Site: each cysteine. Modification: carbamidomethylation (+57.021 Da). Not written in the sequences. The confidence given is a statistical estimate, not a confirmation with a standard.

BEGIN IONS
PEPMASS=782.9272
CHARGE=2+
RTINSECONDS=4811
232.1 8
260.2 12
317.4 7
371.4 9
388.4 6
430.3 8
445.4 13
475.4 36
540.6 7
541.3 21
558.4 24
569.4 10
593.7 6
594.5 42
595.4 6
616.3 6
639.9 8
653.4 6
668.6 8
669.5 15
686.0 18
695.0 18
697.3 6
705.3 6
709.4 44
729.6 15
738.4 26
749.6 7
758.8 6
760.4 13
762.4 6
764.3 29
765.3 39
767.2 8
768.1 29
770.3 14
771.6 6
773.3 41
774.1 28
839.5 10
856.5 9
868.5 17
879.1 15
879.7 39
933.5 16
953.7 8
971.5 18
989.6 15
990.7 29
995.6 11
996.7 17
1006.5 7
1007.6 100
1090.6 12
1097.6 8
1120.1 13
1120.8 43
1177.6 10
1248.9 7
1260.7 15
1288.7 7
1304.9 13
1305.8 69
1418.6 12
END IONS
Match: CVGQIQVADLSQIK(+6)
Estimated probability: 99%
Alternatives: -
Modified residues: a heavy SILAC label on K14
Molecular formula: C60[13C]6H115N19O22S
Monoisotopic mass: 1563.8386 Da
Mass error: +0.8 ppm
Intensity explained: 52%
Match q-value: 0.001
Protein's organism: Saccharomyces cerevisiae
Observed mass: 1563.840 Da
Residues whose order the peaks leave open: C1-V2, V7-A8, L10-K14
Peak identities:
232.1	a(2)+
260.2	b(2)+
317.4	b(3)+
445.4	b(4)+
541.3	b(5)-NH3+
558.4	b(5)+
594.5	y(5)+
595.4	y(5)+ iso1
653.4	y(12)++
668.6	b(6)-H2O+
669.5	b(6)-NH3+
709.4	y(6)+
762.4	y(7)-H2O+
774.1	p-H2O++
839.5	b(8)-NH3+
856.5	b(8)+
879.7	y(8)+
953.7	b(9)-H2O+
971.5	b(9)+
989.6	y(9)-H2O+
990.7	y(9)-NH3+
1007.6	y(9)+
1120.8	y(10)+
1248.9	y(11)+
1288.7	y(12)-NH3+
1305.8	y(12)+

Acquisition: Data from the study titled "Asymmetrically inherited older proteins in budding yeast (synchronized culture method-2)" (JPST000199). The specimen is from Saccharomyces cerevisiae. Sample details: run type: fraction series; material: mother cells; time: one synchronized cell cycle from virgin G1 cells; fraction: 8. Cleavage enzyme: trypsin. The mass spectrometer was LTQ Orbitrap. Expect fragment mass errors of up to 0.5 m/z.